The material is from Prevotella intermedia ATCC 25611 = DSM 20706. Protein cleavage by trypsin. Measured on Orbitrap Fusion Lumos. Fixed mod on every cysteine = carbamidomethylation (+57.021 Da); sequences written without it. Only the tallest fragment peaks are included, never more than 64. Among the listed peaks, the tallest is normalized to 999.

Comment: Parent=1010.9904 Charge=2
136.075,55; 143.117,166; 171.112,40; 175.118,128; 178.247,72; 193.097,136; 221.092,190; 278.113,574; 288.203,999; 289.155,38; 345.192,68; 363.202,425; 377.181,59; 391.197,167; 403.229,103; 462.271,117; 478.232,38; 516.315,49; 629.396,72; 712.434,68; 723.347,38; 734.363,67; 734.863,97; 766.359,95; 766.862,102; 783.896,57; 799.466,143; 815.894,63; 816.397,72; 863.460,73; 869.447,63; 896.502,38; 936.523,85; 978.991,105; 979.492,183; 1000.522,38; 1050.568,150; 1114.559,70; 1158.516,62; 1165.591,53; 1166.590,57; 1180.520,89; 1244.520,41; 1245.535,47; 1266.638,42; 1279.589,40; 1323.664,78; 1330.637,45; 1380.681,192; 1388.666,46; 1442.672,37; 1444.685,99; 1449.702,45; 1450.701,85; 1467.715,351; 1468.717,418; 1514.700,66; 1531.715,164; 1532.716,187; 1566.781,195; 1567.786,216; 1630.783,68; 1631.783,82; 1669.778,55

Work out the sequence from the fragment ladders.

Precursor neutral mass is 2019.966 Da (m/z 1010.9904, charge state 2+).

Beginning at water plus a proton (19.018), read the y ions from the C-terminus:
y1 175.118: +156.100 = R
y2 288.203: +113.085 = L/I
y3 403.229: +115.026 = D
y4 516.315: +113.086 = L/I
y5 629.396: +113.081 = L/I
y7 863.460: +234.064 = a gap (could be M(+15.99) + S, in either order)
y8 1000.522: +137.062 = H
y9 1114.559: +114.037 = N
y11 1330.637: +216.078 = a gap (could be D + T, or E + S, in either order)
y? 1444.685: +114.048 = tentatively N, or G + G
y? 1531.715: +87.030 = S
y? 1630.783: +99.068 = V
Intact peptide (MH+) less the final y ion: 390.19 = an open gap

b ladder, read from the N-terminal end, beginning with a proton (1.007):
b2 221.092: +220.085 = a gap (could be G + Y, in either order)
b3 278.113: +57.021 = G
b4 391.197: +113.084 = L/I
b? 1158.516: +767.319 = an open gap

So far the sequence reads [gap 220.085]GLVS[gap 114.048][gap 216.078]NH[gap 234.064]LLDLR, with masses in place of the unread parts. L = Leu or Ile.

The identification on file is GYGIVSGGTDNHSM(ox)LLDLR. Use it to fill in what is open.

Gap 220.085 -> GY (220.085)
Gap 114.048 -> GG (114.043)
Gap 216.078 -> TD (216.075)
Gap 234.064 -> SM(ox) (234.067)
The peptide's calculated mass is 2019.968 Da.

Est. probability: 99%
Assigned peaks:
136.08  imm(Y)
143.12  internal-GI-CO
171.11  internal-GI
175.12  y1
193.10  a2
221.09  b2
278.11  b3
288.20  y2
363.20  a4
391.20  b4
403.23  y3
516.32  y4
629.40  y5
712.43  y6-CH4SO
734.36  y14-CH4SO^2+
734.86  y14-CH4SO^2+ isotope
766.36  y14^2+
766.86  y14^2+ isotope
783.90  y15-CH4SO^2+
799.47  y7-CH4SO
815.89  y15^2+
816.40  y15^2+ isotope
863.46  y7
936.52  y8-CH4SO
978.99  precursor-CH4SO^2+
979.49  precursor-CH4SO^2+ isotope
1000.52  y8
1050.57  y9-CH4SO
1114.56  y9
1158.52  b12
1165.59  y10-CH4SO
1166.59  y10-CH4SO isotope
1266.64  y11-CH4SO
1323.66  y12-CH4SO
1330.64  y11
1380.68  y13-CH4SO
1444.69  y13
1467.72  y14-CH4SO
1468.72  y14-CH4SO isotope
1514.70  y14-NH3
1531.72  y14
1532.72  y14 isotope
1566.78  y15-CH4SO
1567.79  y15-CH4SO isotope
1630.78  y15
1631.78  y15 isotope
1669.78  b17-CH4SO